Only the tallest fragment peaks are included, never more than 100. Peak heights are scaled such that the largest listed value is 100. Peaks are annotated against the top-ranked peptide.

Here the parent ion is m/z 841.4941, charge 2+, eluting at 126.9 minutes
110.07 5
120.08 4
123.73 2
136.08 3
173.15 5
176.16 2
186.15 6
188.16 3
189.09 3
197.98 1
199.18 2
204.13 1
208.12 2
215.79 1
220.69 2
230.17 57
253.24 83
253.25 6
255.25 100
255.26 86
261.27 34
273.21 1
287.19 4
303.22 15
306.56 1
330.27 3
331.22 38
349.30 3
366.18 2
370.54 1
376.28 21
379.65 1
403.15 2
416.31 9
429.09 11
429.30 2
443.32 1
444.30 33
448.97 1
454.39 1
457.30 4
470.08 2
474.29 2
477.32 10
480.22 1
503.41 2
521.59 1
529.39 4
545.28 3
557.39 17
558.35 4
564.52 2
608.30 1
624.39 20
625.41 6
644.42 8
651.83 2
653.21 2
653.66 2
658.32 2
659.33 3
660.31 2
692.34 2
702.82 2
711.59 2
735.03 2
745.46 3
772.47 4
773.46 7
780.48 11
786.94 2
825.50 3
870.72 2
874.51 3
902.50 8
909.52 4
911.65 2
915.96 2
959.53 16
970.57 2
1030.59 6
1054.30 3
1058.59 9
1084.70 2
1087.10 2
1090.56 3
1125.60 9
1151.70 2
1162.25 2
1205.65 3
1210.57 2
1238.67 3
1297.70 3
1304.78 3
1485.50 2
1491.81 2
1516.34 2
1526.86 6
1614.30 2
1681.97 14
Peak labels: 120.08 -> imm(F); 230.17 -> whole tag; 303.22 -> a1; 331.22 -> b1; 376.28 -> y1; 403.15 -> internal-SEEG; 416.31 -> a2; 444.30 -> b2; 477.32 -> y2; 529.39 -> a3; 557.39 -> b3; 624.39 -> y3; 644.42 -> b4; 773.46 -> b5; 780.48 -> y5; 874.51 -> a6; 902.50 -> b6; 909.52 -> y6; 959.53 -> b7; 1030.59 -> a8; 1058.59 -> b8; 1125.60 -> y8; 1205.65 -> b9; 1238.67 -> y9; 1681.97 -> p
Proposed peptide: [TMT6plex]-TLISEEGVFTK[TMT6plex]
Match probability: 99%
Modifications: a TMT 6/10/11-plex tag on the N-terminus and a TMT 6/10/11-plex tag on K11 | Precursor error: +1.9 ppm | Share of listed intensity explained: 41% | Bond coverage: 10 of 10 | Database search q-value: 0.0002 | Taxon: Cyprinodon variegatus | Neutral mass: 1680.974 Da

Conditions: The material is from Cyprinodon variegatus. Experimental condition: run type: fraction series; material: liver; sex: male; TMT mix: 5 ethinyl estradiol 100 ng/L pools and 5 solvent control (DMSO) pools; time: 7 days exposure. Protein digestion was performed with trypsin. The measurements were made on LTQ Orbitrap Elite.